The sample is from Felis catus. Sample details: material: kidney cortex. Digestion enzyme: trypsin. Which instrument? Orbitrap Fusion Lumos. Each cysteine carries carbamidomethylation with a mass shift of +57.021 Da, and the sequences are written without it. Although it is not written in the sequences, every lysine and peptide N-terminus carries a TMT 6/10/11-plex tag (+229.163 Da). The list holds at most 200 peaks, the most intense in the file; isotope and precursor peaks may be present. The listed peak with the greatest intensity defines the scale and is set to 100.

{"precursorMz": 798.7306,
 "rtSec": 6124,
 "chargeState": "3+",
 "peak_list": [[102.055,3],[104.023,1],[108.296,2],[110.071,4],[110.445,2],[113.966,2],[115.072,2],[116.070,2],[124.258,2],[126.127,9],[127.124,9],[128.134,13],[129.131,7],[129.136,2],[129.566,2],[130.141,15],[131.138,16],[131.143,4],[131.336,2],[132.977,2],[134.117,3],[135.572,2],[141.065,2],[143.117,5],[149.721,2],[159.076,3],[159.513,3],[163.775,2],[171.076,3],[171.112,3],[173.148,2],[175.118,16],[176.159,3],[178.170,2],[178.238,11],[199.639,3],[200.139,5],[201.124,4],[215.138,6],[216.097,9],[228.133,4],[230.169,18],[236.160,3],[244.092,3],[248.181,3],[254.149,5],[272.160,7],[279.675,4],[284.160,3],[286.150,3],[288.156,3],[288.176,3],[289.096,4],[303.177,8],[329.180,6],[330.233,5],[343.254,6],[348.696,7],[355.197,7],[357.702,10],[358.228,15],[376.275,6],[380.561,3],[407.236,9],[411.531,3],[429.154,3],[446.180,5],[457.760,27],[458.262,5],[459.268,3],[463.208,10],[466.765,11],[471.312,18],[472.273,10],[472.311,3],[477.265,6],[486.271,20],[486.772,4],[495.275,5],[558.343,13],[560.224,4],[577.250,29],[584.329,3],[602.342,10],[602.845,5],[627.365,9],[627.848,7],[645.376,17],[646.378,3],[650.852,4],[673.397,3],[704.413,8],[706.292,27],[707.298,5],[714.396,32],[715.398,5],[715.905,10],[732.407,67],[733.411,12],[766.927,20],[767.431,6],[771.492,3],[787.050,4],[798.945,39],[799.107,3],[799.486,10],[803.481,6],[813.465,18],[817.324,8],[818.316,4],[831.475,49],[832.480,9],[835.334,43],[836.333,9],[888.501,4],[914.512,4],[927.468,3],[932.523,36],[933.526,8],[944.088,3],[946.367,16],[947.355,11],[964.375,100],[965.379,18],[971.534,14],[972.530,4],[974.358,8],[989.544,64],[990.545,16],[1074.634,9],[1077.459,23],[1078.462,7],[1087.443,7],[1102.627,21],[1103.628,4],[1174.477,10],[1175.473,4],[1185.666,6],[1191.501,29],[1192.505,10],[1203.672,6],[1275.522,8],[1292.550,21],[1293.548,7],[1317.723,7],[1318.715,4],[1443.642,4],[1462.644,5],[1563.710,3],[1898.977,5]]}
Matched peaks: {"964.38": "y7", "732.41": "b5", "989.54": "b8", "831.48": "b6", "835.33": "y6", "932.52": "b7", "714.40": "b5-H2O", "577.25": "y4", "1191.50": "y9", "706.29": "y5", "1077.46": "y8", "1292.55": "y10", "1102.63": "b9", "965.38": "y7 M+1", "471.31": "b2", "813.47": "b6-H2O", "230.17": "whole tag", "645.38": "b4", "175.12": "y1", "131.14": "tag reporter", "946.37": "y7-H2O", "990.55": "b8 M+1", "130.14": "tag reporter", "358.23": "b1", "971.53": "b8-H2O", "558.34": "b3", "128.13": "tag reporter", "733.41": "b5 M+1", "947.36": "y7-NH3", "1192.51": "y9 M+1", "1174.48": "y9-NH3", "463.21": "y3", "627.37": "b4-H2O", "216.10": "internal-TN", "1074.63": "a9", "126.13": "tag reporter", "836.33": "y6 M+1", "832.48": "b6 M+1", "127.12": "tag reporter", "933.53": "b7 M+1", "817.32": "y6-H2O", "303.18": "y2", "704.41": "a5", "1275.52": "y10-NH3", "129.13": "tag reporter", "1317.72": "b11", "272.16": "internal-TGL", "1078.46": "y8 M+1", "1293.55": "y10 M+1", "215.14": "internal-LT", "1185.67": "b10-H2O", "803.48": "a6", "329.18": "internal-LTN", "1203.67": "b10", "707.30": "y5 M+1", "200.14": "internal-NI-CO", "254.15": "internal-TGL-H2O", "1462.64": "y12", "330.23": "a1", "446.18": "y3-NH3", "715.40": "b5-H2O M+1", "143.12": "internal-GL-CO", "1103.63": "b9 M+1", "914.51": "b7-H2O", "972.53": "b8-H2O M+1", "228.13": "internal-NI", "560.22": "y4-NH3", "201.12": "internal-LS", "1175.47": "y9-NH3 M+1", "1318.72": "b11 M+1", "289.10": "internal-CQ", "131.14": "tag reporter", "1563.71": "y13", "102.06": "imm(E)", "472.31": "b2 M+1", "286.15": "y2-NH3", "244.09": "internal-EN", "646.38": "b4 M+1", "288.16": "internal-LSS", "171.11": "internal-GL", "159.08": "internal-TG", "141.07": "internal-TG-H2O", "129.14": "tag reporter"}
Candidates, best first: {"QLSSSVTGLTNIEEENCQR": "99%"}
Modified residues: only the fixed ones
Chemical formula: C94[13C]4H165N28[15N]O38S
Calculated monoisotopic mass: 2393.1696 Da
Precursor mass error: +0.2 ppm
Intensity explained: 74%
Cleavages seen: 18 of 18
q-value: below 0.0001
From protein: IQ motif containing GTPase activating protein 1 (IQGAP1, A0ABI7Y4J9)
Residues: 478-496
Residues the ladder does not order: none